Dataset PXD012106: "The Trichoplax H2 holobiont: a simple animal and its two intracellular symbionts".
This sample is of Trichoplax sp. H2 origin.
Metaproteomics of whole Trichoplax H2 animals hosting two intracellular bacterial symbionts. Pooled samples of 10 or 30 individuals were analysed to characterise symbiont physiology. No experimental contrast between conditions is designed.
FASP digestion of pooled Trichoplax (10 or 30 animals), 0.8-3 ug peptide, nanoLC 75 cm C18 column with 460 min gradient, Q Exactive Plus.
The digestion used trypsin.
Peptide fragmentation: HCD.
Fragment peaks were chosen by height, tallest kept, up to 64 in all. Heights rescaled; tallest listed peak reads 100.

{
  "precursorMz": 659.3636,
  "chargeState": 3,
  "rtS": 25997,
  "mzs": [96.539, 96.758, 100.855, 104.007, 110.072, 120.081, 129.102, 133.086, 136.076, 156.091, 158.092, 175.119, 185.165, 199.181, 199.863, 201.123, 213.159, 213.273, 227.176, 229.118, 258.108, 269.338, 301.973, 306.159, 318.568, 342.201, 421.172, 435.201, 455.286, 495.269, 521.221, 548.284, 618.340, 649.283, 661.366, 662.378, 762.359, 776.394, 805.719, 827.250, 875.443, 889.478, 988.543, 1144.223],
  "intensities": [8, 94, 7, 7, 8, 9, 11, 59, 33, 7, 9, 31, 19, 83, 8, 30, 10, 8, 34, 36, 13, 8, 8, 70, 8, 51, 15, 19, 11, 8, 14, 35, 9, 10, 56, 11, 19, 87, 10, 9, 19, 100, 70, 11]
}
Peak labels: 175.119 -> y1 +R; 306.159 -> y2 +M; 435.201 -> y3 +E; 548.284 -> y4 +I; 661.366 -> y5 +L; 776.394 -> y6 +D; 889.478 -> y7 +I; 227.176 -> b2 +LI; 342.201 -> b3 +D; 455.286 -> b4 +L; 618.340 -> b5 +Y; 875.443 -> b7 +EQ; 988.543 -> b8 +I; 158.092 -> y1-NH3; 199.181 -> a2; 185.165 -> internal IV-CO; 201.123 -> internal ID-CO; 213.159 -> internal IV; 229.118 -> internal ID; 258.108 -> internal EQ; 421.172 -> internal YEQ; 521.221 -> internal DLYE; 136.076 -> Imm-Y
Proposed peptide: LIDLYEQIVIDLIEMR
Confidence: 99%
Elemental formula: C90H150N20O27S
Precursor mass error: -0.5 ppm
Backbone bonds with an ion: 13 of 15
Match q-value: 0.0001